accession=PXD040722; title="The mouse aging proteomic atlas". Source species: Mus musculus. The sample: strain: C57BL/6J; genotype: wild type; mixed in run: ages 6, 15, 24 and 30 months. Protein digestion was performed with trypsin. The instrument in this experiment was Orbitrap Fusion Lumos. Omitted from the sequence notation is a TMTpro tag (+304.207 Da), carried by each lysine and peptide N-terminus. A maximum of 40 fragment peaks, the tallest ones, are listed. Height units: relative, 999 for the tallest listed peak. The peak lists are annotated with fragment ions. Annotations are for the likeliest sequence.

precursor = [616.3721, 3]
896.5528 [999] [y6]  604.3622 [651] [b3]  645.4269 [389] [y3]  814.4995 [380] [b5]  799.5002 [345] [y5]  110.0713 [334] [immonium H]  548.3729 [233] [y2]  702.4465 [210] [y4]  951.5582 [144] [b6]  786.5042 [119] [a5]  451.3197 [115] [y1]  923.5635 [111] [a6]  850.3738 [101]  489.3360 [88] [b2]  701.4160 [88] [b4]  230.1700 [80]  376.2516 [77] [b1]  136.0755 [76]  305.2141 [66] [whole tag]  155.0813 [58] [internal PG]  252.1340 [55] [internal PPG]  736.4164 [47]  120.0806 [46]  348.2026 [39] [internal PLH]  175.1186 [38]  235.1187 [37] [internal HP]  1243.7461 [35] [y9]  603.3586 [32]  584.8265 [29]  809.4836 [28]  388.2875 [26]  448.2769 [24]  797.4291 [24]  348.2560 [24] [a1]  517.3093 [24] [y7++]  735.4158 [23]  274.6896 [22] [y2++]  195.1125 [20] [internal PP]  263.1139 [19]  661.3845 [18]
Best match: ALDPLHPPGPPK
Match confidence: very strong
Calculated monoisotopic mass: 1846.0962 Da | Intensity explained: 88% | Backbone bonds with an ion: 11 of 11 | Protein: Titin (Ttn, A2ASS6) | Species: Mus musculus | Precursor neutral mass: 1846.094 Da | Order not shown by the fragments: none